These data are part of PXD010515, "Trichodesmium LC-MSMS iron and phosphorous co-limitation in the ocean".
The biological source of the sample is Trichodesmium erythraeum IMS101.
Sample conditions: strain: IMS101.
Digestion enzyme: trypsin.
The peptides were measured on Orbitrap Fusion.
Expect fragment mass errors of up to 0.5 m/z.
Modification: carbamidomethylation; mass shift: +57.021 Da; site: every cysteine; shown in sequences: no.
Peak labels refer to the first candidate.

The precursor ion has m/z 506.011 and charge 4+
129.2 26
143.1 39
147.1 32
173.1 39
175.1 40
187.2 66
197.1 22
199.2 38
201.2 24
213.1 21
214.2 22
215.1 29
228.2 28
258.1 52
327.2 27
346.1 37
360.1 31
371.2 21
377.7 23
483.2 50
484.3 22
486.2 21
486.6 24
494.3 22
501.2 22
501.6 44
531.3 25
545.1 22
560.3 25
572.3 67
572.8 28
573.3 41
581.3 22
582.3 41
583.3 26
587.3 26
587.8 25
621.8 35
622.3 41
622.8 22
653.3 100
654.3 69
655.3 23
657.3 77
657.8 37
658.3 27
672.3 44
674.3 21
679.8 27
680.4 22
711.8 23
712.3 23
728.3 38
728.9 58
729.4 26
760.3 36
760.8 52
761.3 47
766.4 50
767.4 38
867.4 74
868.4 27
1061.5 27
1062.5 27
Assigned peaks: [(175.1, "y1"), (346.1, "y3"), (483.2, "y4"), (582.3, "y5"), (653.3, "y6"), (327.2, "y6 2+"), (766.4, "y7"), (867.4, "y8"), (1061.5, "y10"), (531.3, "y10 2+"), (712.3, "y13 2+"), (760.8, "y14 2+"), (545.1, "y15 3+"), (214.2, "y2-H2O"), (215.1, "y2-NH3"), (371.2, "b4-H2O"), (147.1, "a2"), (581.3, "b6-H2O or y11 2+"), (501.6, "prec-H2O 4+"), (868.4, "y8 13C")]
Assignment: SSTIIPDM[+15.9949]VGHTIAVHNGR (confidence 99%)
Calculated monoisotopic mass: 2020.0160 Da; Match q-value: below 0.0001; Protein match: Small ribosomal subunit protein uS19 (rpsS, Q110B1); Position in protein: 37-55; Order not fixed by the main ion series: S1-I4, D7-V9, G10-H11, N17-G18